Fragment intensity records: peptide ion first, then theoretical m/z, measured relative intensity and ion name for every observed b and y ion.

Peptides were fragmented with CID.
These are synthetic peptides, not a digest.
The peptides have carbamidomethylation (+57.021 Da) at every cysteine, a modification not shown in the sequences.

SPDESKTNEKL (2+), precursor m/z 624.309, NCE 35
1063.527:120 (y9)
988.422:390 (b9)
948.500:250 (y8)
859.379:60 (b8)
819.457:230 (y7)
745.336:50 (b7)
732.425:60 (y6)
644.289:110 (b6)
604.330:120 (y5)
580.793:240 (y10++)
558.762:1000 (b10++)
532.267:260 (y9++)
516.194:50 (b5)
503.282:100 (y4)
494.715:20 (b9++)
474.753:50 (y8++)
429.162:170 (b4)
410.232:40 (y7++)
300.119:130 (b3)
260.197:90 (y2)
185.092:30 (b2)

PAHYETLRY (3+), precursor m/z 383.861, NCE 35
844.420:39 (y6)
699.310:13 (b6)
681.357:145 (y5)
598.262:66 (b5)
552.314:1000 (y4)
526.762:263 (y8++)
491.243:53 (y7++)
484.751:250 (b8++)
469.219:211 (b4)
451.266:290 (y3)
422.714:158 (y6++)
350.158:184 (b6++)
341.182:105 (y5++)
338.182:184 (y2)
306.156:434 (b3)
299.635:803 (b5++)
276.661:92 (y4++)
235.113:79 (b4++)
226.137:39 (y3++)
182.081:263 (y1)
169.097:26 (b2)
153.582:39 (b3++)

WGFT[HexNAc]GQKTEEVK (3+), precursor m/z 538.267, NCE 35
918.489:20 (y8)
733.409:40 (y6)
713.857:1000 (y11++)
685.346:700 (y10++)
684.309:520 (b10++)
619.788:20 (b9++)
611.812:280 (y9++)
605.314:80 (y5)
555.267:10 (b8++)
504.266:30 (y4)
459.748:120 (y8++)
391.176:50 (b3)
375.224:30 (y3)
367.208:40 (y6++)
303.161:20 (y5++)
246.181:530 (y2)
244.108:130 (b2)

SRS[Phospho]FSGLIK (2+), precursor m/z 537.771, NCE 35
928.429:1000 (b8)
831.401:590 (y7)
815.345:780 (b7)
702.261:130 (b6)
664.403:410 (y6)
645.239:300 (b5)
558.207:20 (b4)
517.334:350 (y5)
494.255:180 (y8++)
464.718:70 (b8++)
430.302:320 (y4)
416.204:120 (y7++)
411.139:220 (b3)
408.176:200 (b7++)
373.281:120 (y3)
323.123:40 (b5++)
279.607:80 (b4++)
260.197:450 (y2)
259.171:60 (y5++)
244.140:270 (b2)
215.655:20 (y4++)

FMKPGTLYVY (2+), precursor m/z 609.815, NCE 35
1037.549:550 (b9)
940.514:460 (y8)
938.480:530 (b8)
812.419:1000 (y7)
775.417:180 (b7)
715.366:20 (y6)
662.333:60 (b6)
561.285:10 (b5)
557.297:40 (y4)
519.278:810 (b9++)
504.264:50 (b4)
470.761:20 (y8++)
469.744:320 (b8++)
444.213:70 (y3)
407.211:370 (b3)
281.150:180 (y2)
279.116:200 (b2)
182.081:130 (y1)